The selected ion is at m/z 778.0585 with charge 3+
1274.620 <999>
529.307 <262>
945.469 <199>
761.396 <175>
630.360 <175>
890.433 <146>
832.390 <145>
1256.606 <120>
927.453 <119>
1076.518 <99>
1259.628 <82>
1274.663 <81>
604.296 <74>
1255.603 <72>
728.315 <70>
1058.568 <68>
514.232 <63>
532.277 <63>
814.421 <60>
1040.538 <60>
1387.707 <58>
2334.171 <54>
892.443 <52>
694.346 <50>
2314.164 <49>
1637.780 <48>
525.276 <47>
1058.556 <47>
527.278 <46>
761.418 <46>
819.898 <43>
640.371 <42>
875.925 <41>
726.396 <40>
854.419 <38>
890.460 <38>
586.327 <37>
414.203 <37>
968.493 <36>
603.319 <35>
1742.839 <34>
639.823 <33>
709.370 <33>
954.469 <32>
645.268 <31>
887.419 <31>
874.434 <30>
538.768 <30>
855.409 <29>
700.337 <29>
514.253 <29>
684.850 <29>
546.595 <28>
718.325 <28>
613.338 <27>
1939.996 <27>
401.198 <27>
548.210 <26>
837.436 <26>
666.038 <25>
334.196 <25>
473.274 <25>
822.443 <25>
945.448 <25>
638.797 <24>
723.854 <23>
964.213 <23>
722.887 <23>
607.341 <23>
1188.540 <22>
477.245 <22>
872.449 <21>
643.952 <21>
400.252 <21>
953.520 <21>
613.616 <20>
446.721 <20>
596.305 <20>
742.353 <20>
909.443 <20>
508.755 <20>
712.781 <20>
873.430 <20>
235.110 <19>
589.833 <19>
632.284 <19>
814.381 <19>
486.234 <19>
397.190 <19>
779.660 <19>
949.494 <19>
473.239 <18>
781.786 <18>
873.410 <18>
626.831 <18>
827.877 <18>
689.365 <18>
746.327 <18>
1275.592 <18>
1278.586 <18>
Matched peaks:
- y5, 529.307
- y6 +T, 630.360
- y7 +M, 761.396
- y8 +E, 890.433
- y9 +W, 1076.518
- y9++, 538.768
- y11 +PT, 1274.620
- y12 +I, 1387.707
- y12++, 694.346
- b5, 532.277
- b6 +A, 603.319
- b8 +ND, 832.390
- b9 +L, 945.469
- b10 +I, 1058.556
- y6-NH3, 613.338
- y8-NH3, 873.410
- y11-H2O, 1256.606
- y16-NH3++, 892.443
- b7-NH3, 700.337
- b8-H2O, 814.381
- b9-H2O, 927.453
- b10-H2O, 1040.538
- int(PTWE), 514.232
- int(PTWEM), 645.268
Assignment: MSSILANDLIPTWEMTPSVAR - near certain
Mods: none | Theoretical neutral mass: 2331.1603 Da | Explained intensity: 56% | Source protein: T9SS C-terminal target domain-containing protein (D1632_16740, A0A3M7L8S5) | Location: 495-515 | Organism: Chryseobacterium nematophagum | Neutral mass: 2331.154 Da | Stretches of unproven order: M1-L5, N7-D8, P11-T12, P17-R21

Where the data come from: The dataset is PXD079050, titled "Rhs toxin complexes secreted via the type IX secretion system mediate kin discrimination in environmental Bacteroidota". The sample analysed here came from Chryseobacterium nematophagum. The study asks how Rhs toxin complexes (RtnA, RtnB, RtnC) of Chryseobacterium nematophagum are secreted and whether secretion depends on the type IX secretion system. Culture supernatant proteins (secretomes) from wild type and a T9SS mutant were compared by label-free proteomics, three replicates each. Conditions of this sample: material: culture supernatant (secreted proteins); genotype: wild type; time: overnight culture; extract: TCA precipitation. Cleavage enzyme: trypsin. What were the spectra measured on? timsTOF HT.